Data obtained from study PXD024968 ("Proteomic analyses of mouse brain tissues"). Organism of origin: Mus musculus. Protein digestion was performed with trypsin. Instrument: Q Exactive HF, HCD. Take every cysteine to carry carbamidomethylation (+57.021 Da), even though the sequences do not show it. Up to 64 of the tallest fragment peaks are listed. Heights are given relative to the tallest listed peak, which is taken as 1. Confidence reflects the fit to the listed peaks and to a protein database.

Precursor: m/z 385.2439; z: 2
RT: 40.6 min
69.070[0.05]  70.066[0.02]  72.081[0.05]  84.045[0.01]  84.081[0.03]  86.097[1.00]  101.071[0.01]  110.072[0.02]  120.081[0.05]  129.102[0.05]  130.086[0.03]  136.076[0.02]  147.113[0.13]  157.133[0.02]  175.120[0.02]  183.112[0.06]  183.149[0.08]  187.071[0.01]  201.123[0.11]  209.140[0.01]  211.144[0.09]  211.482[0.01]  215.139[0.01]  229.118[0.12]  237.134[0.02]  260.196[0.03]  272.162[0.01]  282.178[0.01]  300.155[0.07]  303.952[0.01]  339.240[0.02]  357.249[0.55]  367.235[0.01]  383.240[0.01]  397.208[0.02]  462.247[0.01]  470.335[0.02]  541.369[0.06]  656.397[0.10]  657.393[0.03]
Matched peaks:
147.113	y1 +K
260.196	y2 +I
357.249	y3 +P
470.335	y4 +I
541.369	y5 +A
656.397	y6 +D
229.118	b2 +ID
300.155	b3 +A
129.102	y1-H2O
130.086	y1-NH3
339.240	y3-H2O
201.123	a2
272.162	a3
183.149	int. IP-CO
187.071	int. DA
211.144	int. IP
282.178	int. AIP
397.208	int. DAIP
70.066	P immonium
84.081	K-NH3 immonium
86.097	L/I immonium
Best hit: IDAIPIK
Confidence: about even
Alternatives: LDAIPIK (about even)
The I/L forms fit the peaks equally well.